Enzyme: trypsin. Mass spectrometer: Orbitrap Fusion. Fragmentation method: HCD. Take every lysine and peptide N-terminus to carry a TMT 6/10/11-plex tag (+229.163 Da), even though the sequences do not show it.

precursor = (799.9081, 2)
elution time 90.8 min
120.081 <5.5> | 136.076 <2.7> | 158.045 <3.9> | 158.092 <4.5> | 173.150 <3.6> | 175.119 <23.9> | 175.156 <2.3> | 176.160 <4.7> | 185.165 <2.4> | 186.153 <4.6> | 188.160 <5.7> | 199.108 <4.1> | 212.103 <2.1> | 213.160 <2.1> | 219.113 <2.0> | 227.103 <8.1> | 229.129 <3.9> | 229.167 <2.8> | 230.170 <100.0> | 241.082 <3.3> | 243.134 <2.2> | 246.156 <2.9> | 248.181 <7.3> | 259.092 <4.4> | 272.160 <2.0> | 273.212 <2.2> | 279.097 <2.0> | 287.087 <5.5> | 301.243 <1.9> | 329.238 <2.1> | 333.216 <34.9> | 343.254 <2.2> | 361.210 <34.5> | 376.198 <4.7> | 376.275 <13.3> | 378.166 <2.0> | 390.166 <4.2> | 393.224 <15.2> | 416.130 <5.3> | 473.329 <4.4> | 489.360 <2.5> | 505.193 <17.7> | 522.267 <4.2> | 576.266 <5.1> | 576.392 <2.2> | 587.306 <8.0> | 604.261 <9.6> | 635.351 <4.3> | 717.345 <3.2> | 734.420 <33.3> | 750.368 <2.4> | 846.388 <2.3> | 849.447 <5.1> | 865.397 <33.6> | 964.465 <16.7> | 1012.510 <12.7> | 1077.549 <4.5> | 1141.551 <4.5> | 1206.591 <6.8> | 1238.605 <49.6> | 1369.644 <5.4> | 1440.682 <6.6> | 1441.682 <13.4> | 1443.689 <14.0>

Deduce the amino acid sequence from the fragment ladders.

At charge 2+, a precursor m/z of 799.9081 gives a neutral mass of 1597.802 Da.

In the y series, reading runs from the C-terminus and begins at water plus a proton (19.018):
y1 175.119: +156.101 = R
y2 246.156: +71.037 = A
y3 393.224: +147.068 = F
y4 522.267: +129.043 = E
y5 635.351: +113.084 = L/I
y6 734.420: +99.069 = V
y7 849.447: +115.027 = D
y8 1012.510: +163.063 = Y
y9 1141.551: +129.041 = E
y10 1238.605: +97.054 = P
The last y ion falls 360.20 short of MH+, which corresponds to M with the terminal +229.16

Reading from the N-terminal end, the b series starts at a proton (1.007):
b1 361.210: +360.203 = M with the terminal +229.16
b3 587.306: +226.096 = maybe E + P; order not shown
b4 750.368: +163.062 = Y
b5 865.397: +115.029 = D
b6 964.465: +99.068 = V
b7 1077.549: +113.084 = L/I
b8 1206.591: +129.042 = E
From the last b ion to the whole peptide (MH+ - H2O): 374.21 = an unread stretch

MPEYDVIEFAR is the matched peptide, and its calculated mass is 1597.801 Da. These steps cannot tell L from I.

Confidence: confident, 99%
Peak assignments: 230.170 = intact tag | 1238.605 = y10 | 333.216 = a1 | 361.210 = b1 | 865.397 = b5 | 734.420 = y6 | 175.119 = y1 | 505.193 = int PEYD | 964.465 = b6 | 393.224 = y3 | 1012.510 = y8 | 604.261 = int PEYDV | 227.103 = int PE | 587.306 = b3 | 1206.591 = b8 | 120.081 = immonium F | 849.447 = y7 | 376.198 = y3-NH3 | 1141.551 = y9 | 158.092 = y1-NH3 | 1077.549 = b7 | 635.351 = y5 | 390.166 = int PEY | 522.267 = y4 | 199.108 = int PE-CO | 229.129 = y2-NH3 | 717.345 = int PEYDVI | 246.156 = y2 | 136.076 = immonium Y | 185.165 = int VI-CO | 750.368 = b4 | 243.134 = int IE | 213.160 = int VI | 378.166 = int YDV | 279.097 = int YD | 219.113 = int FA